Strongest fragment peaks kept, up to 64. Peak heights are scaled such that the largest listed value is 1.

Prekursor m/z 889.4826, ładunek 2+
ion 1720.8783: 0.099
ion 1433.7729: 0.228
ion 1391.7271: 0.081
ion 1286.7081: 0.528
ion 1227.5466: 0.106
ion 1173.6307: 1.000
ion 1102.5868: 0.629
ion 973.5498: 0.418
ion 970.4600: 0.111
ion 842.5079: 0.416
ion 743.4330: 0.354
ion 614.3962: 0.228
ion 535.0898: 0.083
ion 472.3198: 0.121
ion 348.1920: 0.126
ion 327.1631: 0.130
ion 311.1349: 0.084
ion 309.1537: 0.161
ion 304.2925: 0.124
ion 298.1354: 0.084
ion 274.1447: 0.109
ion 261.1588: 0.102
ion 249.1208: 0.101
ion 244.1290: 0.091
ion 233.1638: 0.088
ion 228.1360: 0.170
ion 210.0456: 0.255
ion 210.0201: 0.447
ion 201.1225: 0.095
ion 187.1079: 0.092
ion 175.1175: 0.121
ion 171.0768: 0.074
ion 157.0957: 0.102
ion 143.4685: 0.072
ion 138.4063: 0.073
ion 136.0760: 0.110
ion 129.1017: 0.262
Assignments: {"175.1175": "y_1 +R", "472.3198": "y_4 +AIL", "614.3962": "y_6 +AA", "743.4330": "y_7 +E", "842.5079": "y_8 +V", "973.5498": "y_9 +M", "1102.5868": "y_10 +E", "1173.6307": "y_11 +A", "1286.7081": "y_12 +L", "1433.7729": "y_13 +F", "157.0957": "b_2 +GV", "244.1290": "b_3 +S", "327.1631": "b_4-H2O", "129.1017": "a_2", "187.1079": "int(VS)", "233.1638": "int(FL-CO)", "249.1208": "int(TF)", "261.1588": "int(FL)"}
Proposed sequence: GVSTFLAEMVEAAAILR, 0.99
Elemental formula: C79H132N20O24S
Error: +3.5 ppm
Intensity explained: 67%
Bond coverage: 12 of 16
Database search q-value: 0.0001
Protein: MutS domain V domain-containing protein (TGGT1_261000, S7UY47)
Location: 674-690
Organism: Toxoplasma gondii
Neutral mass: 1776.951 Da
Order not fixed by the main ion series: G1-V2, A14-L16

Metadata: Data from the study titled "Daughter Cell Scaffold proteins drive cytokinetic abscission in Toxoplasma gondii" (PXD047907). Taxonomy: Toxoplasma gondii GT1. The sample: material: tachyzoites. The proteins were cleaved with trypsin. Instrument for these spectra: Q Exactive.